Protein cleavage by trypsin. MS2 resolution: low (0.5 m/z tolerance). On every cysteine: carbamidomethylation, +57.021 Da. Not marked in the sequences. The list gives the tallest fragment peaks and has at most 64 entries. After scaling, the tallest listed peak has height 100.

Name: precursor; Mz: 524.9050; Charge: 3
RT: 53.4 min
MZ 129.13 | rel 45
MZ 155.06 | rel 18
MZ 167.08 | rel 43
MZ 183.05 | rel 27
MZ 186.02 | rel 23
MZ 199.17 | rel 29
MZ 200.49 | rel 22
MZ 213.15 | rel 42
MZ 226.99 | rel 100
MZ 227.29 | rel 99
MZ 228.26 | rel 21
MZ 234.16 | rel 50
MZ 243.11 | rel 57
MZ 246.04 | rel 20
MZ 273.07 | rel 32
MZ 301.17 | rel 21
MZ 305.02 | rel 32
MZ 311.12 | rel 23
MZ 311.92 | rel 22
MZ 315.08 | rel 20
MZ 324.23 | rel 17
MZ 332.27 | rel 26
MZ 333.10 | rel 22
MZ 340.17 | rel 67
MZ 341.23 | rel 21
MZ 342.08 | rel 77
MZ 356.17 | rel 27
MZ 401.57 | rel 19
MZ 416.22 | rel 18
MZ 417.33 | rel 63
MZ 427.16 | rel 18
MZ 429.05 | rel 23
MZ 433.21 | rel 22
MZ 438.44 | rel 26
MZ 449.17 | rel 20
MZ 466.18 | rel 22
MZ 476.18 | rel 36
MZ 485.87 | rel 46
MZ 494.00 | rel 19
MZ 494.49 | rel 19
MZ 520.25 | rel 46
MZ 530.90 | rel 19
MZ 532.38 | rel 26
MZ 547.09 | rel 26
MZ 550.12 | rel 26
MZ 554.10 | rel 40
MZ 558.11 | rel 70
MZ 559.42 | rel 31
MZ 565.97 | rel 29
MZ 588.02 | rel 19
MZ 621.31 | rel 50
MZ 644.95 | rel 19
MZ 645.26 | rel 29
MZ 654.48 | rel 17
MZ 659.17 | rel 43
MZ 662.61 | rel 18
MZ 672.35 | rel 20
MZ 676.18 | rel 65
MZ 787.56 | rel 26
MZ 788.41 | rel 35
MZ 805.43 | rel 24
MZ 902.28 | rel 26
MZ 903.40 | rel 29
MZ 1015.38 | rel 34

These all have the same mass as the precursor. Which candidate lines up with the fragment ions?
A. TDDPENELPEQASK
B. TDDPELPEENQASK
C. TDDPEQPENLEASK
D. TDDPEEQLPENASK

Final answer: B, TDDPELPEENQASK. Matched ions (b and y): 10 for A, 12 for B, 8 for C and 8 for D.

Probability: 0.99
Fragment assignments: b5 558.11, y6 676.18, y11++ 621.31, y2 234.16, y9 1015.38, y3 305.02, y8 902.28, y5 547.09, b4 429.05, y4 433.21, b8++ 449.17